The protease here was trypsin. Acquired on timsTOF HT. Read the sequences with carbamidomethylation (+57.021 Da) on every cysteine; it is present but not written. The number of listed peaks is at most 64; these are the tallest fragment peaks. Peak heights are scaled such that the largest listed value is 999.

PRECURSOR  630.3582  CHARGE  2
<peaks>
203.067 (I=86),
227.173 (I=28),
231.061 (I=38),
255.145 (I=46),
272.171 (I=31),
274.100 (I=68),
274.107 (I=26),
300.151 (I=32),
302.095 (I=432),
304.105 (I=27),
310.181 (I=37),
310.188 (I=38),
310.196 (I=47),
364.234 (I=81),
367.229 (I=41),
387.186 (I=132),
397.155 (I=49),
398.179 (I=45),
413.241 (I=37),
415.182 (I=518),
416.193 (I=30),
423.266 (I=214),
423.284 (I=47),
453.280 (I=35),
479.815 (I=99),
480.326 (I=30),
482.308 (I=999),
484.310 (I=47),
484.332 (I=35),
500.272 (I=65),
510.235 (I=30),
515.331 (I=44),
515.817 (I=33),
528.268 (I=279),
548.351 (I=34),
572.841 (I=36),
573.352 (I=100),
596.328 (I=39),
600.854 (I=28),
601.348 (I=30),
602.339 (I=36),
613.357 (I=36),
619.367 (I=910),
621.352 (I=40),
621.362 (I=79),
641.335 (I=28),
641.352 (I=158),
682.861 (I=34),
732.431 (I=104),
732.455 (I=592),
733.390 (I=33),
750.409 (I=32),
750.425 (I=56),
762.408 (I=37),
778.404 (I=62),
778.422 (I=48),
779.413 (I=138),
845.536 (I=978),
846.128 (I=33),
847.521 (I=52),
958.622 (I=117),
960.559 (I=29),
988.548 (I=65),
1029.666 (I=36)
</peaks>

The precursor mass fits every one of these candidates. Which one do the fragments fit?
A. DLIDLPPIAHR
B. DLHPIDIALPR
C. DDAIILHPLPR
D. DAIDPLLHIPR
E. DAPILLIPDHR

C, that is, DDAIILHPLPR. How many b and y ions match? 1 for A, 3 for B, 19 for C, 8 for D and 2 for E.

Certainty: 0.99
What each peak is:
- a2, 203.067
- int II, 227.173
- b2, 231.061
- y2-NH3, 255.145
- y2, 272.171
- a3, 274.107
- b3, 302.095
- y5++, 310.188
- int ILH, 364.234
- a4, 387.186
- int DAII, 413.241
- b4, 415.182
- y7++, 423.266
- y8++, 479.815
- y4, 482.308
- a5, 500.272
- y9++, 515.331
- b5, 528.268
- y10++, 572.841
- y5-NH3, 602.339
- a6, 613.357
- y5, 619.367
- prec-H2O++, 621.352
- b6, 641.352
- y6, 732.455
- b7, 778.404
- y7, 845.536
- y8, 958.622
- b9, 988.548
- y9, 1029.666